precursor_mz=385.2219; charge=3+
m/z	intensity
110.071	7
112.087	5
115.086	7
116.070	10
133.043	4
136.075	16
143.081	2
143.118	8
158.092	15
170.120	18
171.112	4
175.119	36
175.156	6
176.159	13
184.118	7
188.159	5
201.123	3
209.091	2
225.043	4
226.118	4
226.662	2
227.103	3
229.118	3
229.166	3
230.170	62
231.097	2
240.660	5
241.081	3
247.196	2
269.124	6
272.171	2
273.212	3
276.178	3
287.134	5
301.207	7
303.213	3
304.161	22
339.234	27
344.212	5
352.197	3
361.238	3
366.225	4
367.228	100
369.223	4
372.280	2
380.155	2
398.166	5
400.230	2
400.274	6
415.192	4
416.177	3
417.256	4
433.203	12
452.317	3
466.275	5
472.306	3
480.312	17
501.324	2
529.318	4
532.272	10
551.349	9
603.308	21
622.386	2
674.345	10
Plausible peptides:
1. [+229.1629]-HLAAVEER (near certain)
Modified residues: a TMT 6/10/11-plex tag on the N-terminus
Precursor mass error: -1.3 ppm
Cleavages seen: 7 of 7
Precursor neutral mass: 1152.644 Da
Assigned peaks: 110.071 (H immonium); 112.087 (R-NH3 immonium); 115.086 (internal AA-CO); 143.081 (internal AA); 143.118 (internal AV-CO); 158.092 (y1-NH3+); 171.112 (internal AV); 175.119 (y1+); 184.118 (b1++); 201.123 (internal VE-CO); 229.118 (internal VE); 230.170 (cleaved tag); 240.660 (b2++); 276.178 (b3++); 287.134 (y2-NH3+); 304.161 (y2+); 339.234 (a1+); 367.228 (b1+); 415.192 (y3-H2O+); 416.177 (y3-NH3+); 433.203 (y3+); 452.317 (a2+); 480.312 (b2+); 532.272 (y4+); 551.349 (b3+); 603.308 (y5+); 622.386 (b4+); 674.345 (y6+)

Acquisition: Sample source (organism): Homo sapiens. The protease here was trypsin. MS instrument: Q Exactive.